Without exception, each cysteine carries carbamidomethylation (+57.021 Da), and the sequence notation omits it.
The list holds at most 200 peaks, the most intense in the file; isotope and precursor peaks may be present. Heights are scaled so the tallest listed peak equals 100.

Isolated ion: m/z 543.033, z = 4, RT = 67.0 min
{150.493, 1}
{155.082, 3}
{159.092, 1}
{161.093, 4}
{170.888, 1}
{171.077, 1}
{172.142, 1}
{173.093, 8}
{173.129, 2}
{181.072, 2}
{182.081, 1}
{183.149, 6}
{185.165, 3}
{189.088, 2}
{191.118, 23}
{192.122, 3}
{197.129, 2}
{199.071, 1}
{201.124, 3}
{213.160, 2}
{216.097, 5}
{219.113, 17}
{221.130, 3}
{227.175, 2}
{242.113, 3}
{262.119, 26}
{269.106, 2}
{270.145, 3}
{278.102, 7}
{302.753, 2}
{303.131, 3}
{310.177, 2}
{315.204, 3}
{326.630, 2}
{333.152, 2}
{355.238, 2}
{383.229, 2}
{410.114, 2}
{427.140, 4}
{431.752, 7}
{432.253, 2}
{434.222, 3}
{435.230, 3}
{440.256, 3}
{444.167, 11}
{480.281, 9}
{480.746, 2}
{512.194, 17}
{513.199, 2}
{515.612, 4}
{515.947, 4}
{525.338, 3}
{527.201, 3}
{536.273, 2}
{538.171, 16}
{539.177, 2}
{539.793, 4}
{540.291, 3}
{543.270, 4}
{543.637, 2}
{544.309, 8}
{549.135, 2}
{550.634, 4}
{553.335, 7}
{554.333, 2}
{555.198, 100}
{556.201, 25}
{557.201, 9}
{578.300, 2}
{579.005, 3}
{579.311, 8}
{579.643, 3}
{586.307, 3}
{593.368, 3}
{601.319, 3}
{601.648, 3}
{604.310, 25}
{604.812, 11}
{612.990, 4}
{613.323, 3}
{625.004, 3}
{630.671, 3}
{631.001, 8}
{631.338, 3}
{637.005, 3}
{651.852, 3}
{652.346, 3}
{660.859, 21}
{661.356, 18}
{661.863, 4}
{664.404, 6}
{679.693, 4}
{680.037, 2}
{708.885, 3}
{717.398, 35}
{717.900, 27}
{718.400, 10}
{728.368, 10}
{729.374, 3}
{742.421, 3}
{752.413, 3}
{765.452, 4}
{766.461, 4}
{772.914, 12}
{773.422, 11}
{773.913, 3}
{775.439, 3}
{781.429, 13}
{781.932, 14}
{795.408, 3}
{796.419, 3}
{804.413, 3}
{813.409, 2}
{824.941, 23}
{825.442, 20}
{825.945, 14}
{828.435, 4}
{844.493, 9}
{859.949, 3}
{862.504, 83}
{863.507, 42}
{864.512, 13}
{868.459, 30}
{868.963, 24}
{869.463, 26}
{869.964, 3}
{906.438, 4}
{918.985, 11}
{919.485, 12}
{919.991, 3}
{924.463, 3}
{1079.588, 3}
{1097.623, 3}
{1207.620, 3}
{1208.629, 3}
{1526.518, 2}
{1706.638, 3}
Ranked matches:
#1 [Carbamyl]-AFATSSQLIEHIRTHTGEK: 99%
PTMs: carbamylation on the N-terminus | Intensity explained: 41% | Bond coverage: 11 of 18 | From protein: Zinc finger protein 121 (ZNF121, P58317) | Protein positions: 320-338 | Residues the ladder does not order: A1-F2, T4-S5, H11-I12, R13-H15, G17-K19
Identified fragments:
262.12	b2
303.13	int. SSQ
333.15	b3
434.22	y4
539.79	y9^2
540.29	y9^2 iso1
579.31	b15^3
579.64	b15^3 iso1
604.31	y10^2
604.81	y10^2 iso1
612.99	b16^3
613.32	b16^3 iso1
651.85	y11-H2O^2
652.35	y11-NH3^2
660.86	y11^2
661.36	y11^2 iso1
661.86	y11^2 iso2
708.89	y12-NH3^2
717.40	y12^2
717.90	y12^2 iso1
718.40	y12^2 iso2
772.91	y13-NH3^2
773.42	y13-NH3^2 iso1
781.43	y13^2
781.93	y13^2 iso1
824.94	y14^2
825.44	y14^2 iso1
825.95	y14^2 iso2
828.44	y7
859.95	b15-NH3^2
868.46	b15^2
868.96	b15^2 iso1
869.46	b15^2 iso2
869.96	b15^2 iso3
918.99	b16^2
919.49	b16^2 iso1
919.99	b16^2 iso2
1207.62	y10
1208.63	y10 iso1

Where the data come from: Species of origin: Homo sapiens. Conditions of this sample: strain: U2OS; treatment: untreated; time: 0 h; extract: His10-SUMO-2 conjugate purification (denaturing). The proteins underwent trypsin digestion. Tandem mass spectra were obtained by HCD.